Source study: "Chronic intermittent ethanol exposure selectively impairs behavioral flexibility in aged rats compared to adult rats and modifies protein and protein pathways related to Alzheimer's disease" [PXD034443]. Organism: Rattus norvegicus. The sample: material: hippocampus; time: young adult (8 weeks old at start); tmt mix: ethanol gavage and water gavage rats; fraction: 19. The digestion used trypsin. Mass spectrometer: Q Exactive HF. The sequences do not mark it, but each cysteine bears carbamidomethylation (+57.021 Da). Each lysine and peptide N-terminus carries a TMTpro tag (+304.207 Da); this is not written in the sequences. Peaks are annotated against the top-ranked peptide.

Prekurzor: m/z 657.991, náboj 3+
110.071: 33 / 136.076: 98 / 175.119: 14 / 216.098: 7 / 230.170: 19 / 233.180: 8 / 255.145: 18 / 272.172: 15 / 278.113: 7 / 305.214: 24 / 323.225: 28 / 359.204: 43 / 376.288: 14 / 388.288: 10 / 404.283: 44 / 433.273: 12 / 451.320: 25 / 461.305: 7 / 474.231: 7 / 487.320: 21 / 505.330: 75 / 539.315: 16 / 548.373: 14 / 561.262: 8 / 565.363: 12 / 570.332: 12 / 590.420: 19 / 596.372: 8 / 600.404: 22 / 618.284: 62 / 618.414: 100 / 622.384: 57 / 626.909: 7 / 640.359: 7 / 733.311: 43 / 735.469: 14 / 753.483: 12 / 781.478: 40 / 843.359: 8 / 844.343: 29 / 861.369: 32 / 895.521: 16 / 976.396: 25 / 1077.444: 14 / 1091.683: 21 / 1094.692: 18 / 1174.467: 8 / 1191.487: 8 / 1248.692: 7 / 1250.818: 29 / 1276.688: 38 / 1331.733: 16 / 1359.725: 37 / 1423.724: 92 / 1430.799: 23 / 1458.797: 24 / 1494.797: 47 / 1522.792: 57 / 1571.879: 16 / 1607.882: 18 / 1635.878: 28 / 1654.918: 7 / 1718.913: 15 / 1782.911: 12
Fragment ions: 175.119 y1, 272.172 y2, 359.204 y3, 474.231 y4, 561.262 y5, 618.284 y6, 733.311 y7, 861.369 y8, 976.396 y9, 1077.444 y10, 1191.487 y11, 404.283 b1, 505.330 b2, 618.414 b3, 781.478 b4, 895.521 b5, 255.145 y2-17, 843.359 y8-18, 844.343 y8-17, 1174.467 y11-17, 487.320 b2-18, 600.404 b3-18, 376.288 a1, 590.420 a3, 753.483 a4, 216.098 int(NT), 278.113 int(YN), 136.076 imm(Y), 305.214 whole tag
Peptide candidates:
  VTLYNTDQDGSDSPR [99%]
Mods: only the fixed ones | Matched intensity: 51% | Backbone bonds with an ion: 14 of 14 | Order taken from the database: none